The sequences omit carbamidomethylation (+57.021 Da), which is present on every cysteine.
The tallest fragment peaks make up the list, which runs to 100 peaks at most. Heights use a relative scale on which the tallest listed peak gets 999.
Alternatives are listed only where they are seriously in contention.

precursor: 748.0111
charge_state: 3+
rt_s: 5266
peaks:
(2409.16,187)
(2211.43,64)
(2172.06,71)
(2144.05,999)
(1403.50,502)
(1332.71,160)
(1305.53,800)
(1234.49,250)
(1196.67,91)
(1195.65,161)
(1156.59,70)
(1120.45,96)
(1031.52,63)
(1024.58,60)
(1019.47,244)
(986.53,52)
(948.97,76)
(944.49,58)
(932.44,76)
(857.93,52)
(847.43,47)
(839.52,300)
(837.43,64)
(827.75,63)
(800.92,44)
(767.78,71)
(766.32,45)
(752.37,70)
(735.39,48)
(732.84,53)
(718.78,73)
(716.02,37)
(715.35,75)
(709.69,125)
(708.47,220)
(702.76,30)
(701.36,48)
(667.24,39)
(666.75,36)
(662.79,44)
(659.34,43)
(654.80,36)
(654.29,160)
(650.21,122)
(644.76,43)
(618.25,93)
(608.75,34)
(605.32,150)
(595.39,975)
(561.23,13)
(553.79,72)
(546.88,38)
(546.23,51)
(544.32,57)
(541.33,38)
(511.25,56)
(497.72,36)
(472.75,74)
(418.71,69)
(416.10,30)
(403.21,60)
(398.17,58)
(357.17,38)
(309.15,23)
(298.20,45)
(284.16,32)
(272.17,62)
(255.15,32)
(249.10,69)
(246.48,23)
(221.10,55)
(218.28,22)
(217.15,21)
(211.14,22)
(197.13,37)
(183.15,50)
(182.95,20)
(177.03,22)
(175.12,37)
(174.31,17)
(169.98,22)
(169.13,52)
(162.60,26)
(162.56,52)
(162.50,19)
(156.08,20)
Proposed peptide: [-17.0265]-QHS[+79.9663]LDEHHGNNAMLPLLPR
Estimated confidence: near certain
Elemental formula: C93H145N30O31PS; Calculated monoisotopic mass: 2241.0150 Da; Cleavages seen: 12 of 18; Measured neutral mass: 2241.011 Da; Stretches of unproven order: Q1-H2, L4-E6, G9-N10, P15-L17
Peak assignments:
175.12  y1+
183.15  int. LP-CO
211.14  int. LP
221.10  a2+
249.10  b2+
255.15  y2-NH3+
272.17  y2+
298.20  y5++
416.10  b3+
546.23  b5-H3PO4+
595.39  y5+
666.75  b11++
708.47  y6+
715.35  precursor-H3PO4+++
718.78  b13-H3PO4++
735.39  y13++
767.78  b13++
839.52  y7+
1024.58  y9+
1120.45  b10-H3PO4+
1195.65  y11+
1234.49  b11-H3PO4+
1305.53  b12-H3PO4+
1332.71  y12+
1403.50  b12+

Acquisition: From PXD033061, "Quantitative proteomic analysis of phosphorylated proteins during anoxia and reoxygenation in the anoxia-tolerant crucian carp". Organism of origin: Carassius carassius. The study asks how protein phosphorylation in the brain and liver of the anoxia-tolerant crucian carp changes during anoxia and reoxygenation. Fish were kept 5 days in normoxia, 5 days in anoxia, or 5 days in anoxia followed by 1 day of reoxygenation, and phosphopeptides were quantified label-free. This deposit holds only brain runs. Sample conditions: material: brain; extract: phosphopeptides (TiO2 enrichment). Digestion of the proteins employed trypsin. Instrument = Q Exactive.